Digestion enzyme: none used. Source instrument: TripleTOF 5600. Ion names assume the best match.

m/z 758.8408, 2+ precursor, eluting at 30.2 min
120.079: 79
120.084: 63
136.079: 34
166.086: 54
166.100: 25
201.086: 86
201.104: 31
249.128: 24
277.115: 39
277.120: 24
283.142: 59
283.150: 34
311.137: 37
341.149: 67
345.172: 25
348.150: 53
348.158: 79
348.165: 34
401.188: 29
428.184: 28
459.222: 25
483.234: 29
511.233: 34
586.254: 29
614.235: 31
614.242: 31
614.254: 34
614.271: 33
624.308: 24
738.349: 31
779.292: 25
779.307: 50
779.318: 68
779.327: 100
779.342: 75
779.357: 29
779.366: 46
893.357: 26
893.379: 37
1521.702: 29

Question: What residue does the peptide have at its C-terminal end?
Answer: F, that is, phenylalanine.

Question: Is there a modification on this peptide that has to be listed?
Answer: No, there is none to report.

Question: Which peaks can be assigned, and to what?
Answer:
- y1, 166.086
- y7, 779.318
- y8, 893.357
- b2, 201.086
- b3, 348.158
- b4, 511.233
- b5, 624.308
- b6, 738.349
- y2-H2O, 277.120
- int. PDQ, 341.149
- int. PDQS, 428.184
- int. PDQSGE, 614.242
- imm. F, 120.079

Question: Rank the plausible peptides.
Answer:
1. AEFYLNPDQSGEF, 0.99

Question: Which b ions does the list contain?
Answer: b2, b3, b4, b5 and b6.

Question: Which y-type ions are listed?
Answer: y1, y7 and y8.

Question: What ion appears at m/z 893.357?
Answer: It is y8 at m/z 893.357: the last 8 residues (NPDQSGEF), charge 1+.